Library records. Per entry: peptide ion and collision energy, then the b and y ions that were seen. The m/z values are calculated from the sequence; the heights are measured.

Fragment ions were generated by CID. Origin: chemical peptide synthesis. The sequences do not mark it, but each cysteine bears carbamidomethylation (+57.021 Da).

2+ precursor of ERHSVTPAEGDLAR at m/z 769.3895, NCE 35
286.151 40 b2
359.240 240 y3
423.210 10 b3
474.267 10 y4
504.249 20 b9^2
510.242 30 b4
514.772 10 y10^2
531.289 150 y5
532.760 30 b10^2
558.288 10 y11^2
590.273 30 b11^2
609.310 50 b5
626.818 40 y12^2
646.815 30 b12^2
660.331 50 y6
682.334 30 b13^2
704.868 999 y13^2
710.358 50 b6
731.368 20 y7
828.421 120 y8
878.448 50 b8
929.469 80 y9
1007.490 170 b9
1028.537 40 y10
1064.512 20 b10
1115.569 70 y11
1179.539 380 b11
1252.628 240 y12
1292.623 20 b12
1363.660 50 b13

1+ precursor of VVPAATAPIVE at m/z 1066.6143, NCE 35
457.266 340 y4
528.303 70 y5
539.319 50 b6
610.356 539 b7
629.350 60 y6
700.388 50 y7
707.409 30 b8
820.493 270 b9
868.477 879 y9
919.561 999 b10

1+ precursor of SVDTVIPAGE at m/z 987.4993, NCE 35
302.135 21 b3
373.172 999 y4
403.182 11 b4
486.256 430 y5
502.251 279 b5
585.324 32 y6
615.335 849 b6
712.388 21 b7
783.425 269 b8
801.399 75 y8
840.446 290 b9

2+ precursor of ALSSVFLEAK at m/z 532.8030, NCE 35
185.128 180 b2
218.150 60 y2
272.160 50 b3
304.176 150 y5^2
347.193 110 y3
353.710 10 y6^2
359.193 30 b4
397.226 20 y7^2
440.742 220 y8^2
458.261 180 b5
460.277 120 y4
497.284 80 y9^2
605.329 70 b6
607.345 480 y5
706.413 150 y6
718.413 120 b7
793.445 130 y7
847.456 50 b8
880.477 999 y8
918.493 40 b9